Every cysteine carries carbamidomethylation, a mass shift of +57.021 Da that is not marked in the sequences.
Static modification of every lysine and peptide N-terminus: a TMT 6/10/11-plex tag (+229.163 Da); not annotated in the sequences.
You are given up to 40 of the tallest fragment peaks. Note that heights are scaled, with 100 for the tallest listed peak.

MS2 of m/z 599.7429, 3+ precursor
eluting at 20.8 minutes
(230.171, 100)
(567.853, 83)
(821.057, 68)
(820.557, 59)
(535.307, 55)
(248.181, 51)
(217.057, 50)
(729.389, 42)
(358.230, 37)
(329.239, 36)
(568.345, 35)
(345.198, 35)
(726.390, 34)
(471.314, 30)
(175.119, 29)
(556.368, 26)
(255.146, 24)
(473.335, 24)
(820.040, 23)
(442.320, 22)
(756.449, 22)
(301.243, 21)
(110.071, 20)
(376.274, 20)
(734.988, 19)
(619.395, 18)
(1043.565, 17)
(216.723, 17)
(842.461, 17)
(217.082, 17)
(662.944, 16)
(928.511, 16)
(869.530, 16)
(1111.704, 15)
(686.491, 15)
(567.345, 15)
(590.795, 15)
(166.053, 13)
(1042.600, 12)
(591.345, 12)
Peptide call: VKPPSKPK (good)
Modifications: only the fixed ones | Molecular formula: C73[13C]16H153N15[15N]4O18 | Mass error: +0.5 ppm | Intensity explained: 25% | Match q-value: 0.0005 | Protein match: Procollagen C-endopeptidase enhancer 1 (Pcolce, O08628) | Protein's organism: Rattus norvegicus | Neutral mass: 1796.207 Da | Order not fixed by the main ion series: P3-K6
Fragment ions: 230.171 -> tag ion, 301.243 -> a1, 329.239 -> b1, 376.274 -> y1, 473.335 -> y2, 556.368 -> y6^2, 662.944 -> b6^2, 686.491 -> b2, 734.988 -> y7^2, 1111.704 -> y6

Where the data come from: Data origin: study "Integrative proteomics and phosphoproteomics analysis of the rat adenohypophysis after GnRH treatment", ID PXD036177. The sample is from Rattus norvegicus. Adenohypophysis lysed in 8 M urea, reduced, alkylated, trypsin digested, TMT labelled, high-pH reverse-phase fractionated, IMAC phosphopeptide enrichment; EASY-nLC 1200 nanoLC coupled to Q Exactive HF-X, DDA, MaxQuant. Conditions of this sample: material: adenohypophysis; multiplexed conditions: negative control and GnRH (gonadorelin) treated. The peptides come from proteins digested with trypsin. For these spectra the fragmentation method was HCD.